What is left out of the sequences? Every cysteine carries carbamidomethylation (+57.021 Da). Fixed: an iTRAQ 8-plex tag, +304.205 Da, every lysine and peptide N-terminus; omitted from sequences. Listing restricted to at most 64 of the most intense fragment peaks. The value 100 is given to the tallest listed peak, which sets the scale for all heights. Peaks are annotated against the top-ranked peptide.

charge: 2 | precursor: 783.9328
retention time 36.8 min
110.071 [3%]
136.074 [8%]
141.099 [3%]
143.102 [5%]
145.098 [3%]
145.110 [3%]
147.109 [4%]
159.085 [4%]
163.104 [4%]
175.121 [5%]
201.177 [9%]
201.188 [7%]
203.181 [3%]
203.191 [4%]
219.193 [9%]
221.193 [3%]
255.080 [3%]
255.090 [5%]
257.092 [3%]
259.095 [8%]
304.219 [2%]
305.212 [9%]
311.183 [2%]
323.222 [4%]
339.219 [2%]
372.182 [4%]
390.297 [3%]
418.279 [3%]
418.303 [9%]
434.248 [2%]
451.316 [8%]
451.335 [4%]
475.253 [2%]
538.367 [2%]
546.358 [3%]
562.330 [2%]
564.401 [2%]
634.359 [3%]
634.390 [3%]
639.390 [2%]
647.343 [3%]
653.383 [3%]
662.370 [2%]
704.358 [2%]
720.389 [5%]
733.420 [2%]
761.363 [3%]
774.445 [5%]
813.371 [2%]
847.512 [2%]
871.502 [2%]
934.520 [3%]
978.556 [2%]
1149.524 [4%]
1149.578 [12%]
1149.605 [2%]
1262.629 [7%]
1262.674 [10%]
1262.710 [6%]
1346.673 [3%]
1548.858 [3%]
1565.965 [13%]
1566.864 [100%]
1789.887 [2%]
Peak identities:
ion	m/z
y1	175.121
y6	720.389
y10	1149.578
b1	418.303
b3	634.359
a1	390.297
prec	1566.864
whole tag	305.212
Call: LSEVNPMLGFR (high)
Elemental formula: C63[13C]7H115N18[15N]O19S; Monoisotopic mass: 1565.8543 Da; Mass error: -2.0 ppm; Explained intensity: 39%; Bond coverage: 4 of 10; Precursor neutral mass: 1565.851 Da; Order taken from the database: S2-E3, V4-N5, P6-F10

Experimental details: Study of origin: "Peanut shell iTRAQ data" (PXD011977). Organism: Arachis hypogaea. Experimental condition: run type: fraction series; material: shell; extract: high-pH reversed-phase peptide fraction; itraq channels: mixed treatment conditions. Enzyme: trypsin. Instrument: TripleTOF 5600.